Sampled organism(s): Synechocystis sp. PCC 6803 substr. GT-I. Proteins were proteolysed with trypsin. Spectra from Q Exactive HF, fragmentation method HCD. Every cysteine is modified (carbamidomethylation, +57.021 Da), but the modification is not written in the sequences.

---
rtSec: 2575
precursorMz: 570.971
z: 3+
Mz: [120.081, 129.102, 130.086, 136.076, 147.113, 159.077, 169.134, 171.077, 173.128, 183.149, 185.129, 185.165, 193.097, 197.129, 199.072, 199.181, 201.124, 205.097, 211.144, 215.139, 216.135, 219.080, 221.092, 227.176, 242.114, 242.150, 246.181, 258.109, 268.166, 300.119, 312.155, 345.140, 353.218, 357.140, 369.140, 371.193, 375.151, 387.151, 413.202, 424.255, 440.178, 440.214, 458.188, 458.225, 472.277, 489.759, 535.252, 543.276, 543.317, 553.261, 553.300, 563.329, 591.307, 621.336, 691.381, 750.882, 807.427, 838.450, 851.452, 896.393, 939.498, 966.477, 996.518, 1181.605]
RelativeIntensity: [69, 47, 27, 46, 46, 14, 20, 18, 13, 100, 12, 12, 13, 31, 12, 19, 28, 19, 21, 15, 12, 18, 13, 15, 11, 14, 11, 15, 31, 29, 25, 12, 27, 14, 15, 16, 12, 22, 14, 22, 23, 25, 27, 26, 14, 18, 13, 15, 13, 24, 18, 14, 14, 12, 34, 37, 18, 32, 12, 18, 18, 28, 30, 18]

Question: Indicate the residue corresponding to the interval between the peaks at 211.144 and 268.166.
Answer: Observed difference: 57.022. Matching residue: glycine (G). Residue mass: 57.021.

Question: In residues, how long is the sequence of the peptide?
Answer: A total of 15 residues.

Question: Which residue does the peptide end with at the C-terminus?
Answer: Lysine, K.

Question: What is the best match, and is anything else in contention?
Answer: PIGYVSKDDVYDLVK
Estimated probability: 99%

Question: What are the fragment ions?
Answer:
y1-H2O: 129.102
y1-NH3: 130.086
imm. Y: 136.076
y1: 147.113
a2: 183.149
b2: 211.144
y2: 246.181
b3: 268.166
int. KDDV: 458.225
y10++: 591.307
y13++: 750.882
y14++: 807.427
y7: 851.452
y8: 966.477
y10: 1181.605